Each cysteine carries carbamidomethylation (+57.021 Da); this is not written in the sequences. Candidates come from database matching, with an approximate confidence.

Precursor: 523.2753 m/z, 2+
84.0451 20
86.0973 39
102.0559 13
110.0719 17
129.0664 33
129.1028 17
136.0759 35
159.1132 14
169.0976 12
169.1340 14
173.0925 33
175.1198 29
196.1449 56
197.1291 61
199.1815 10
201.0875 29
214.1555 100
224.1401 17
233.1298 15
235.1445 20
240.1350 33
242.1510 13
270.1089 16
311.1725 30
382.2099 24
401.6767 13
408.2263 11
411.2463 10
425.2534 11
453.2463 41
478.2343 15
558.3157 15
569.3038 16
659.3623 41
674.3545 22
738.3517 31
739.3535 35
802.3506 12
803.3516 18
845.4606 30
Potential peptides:
* AESVTFVHR	99%
Modifications: none; Theoretical neutral mass: 1044.5352 Da; Bond coverage: 5 of 8; Order not shown by the fragments: A1-E2, S3-V4, V7-H8
Assigned peaks:
- immonium E-H2O, 84.0451
- immonium E, 102.0559
- immonium H, 110.0719
- a2, 173.0925
- y1, 175.1198
- b2, 201.0875
- b3-H2O, 270.1089
- y3, 411.2463
- y4, 558.3157
- y5, 659.3623
- y7, 845.4606

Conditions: Biological source: Drosophila melanogaster. Sample details: material: flight muscle. Proteins were proteolysed with trypsin. Spectra were recorded on Q Exactive HF using HCD fragmentation.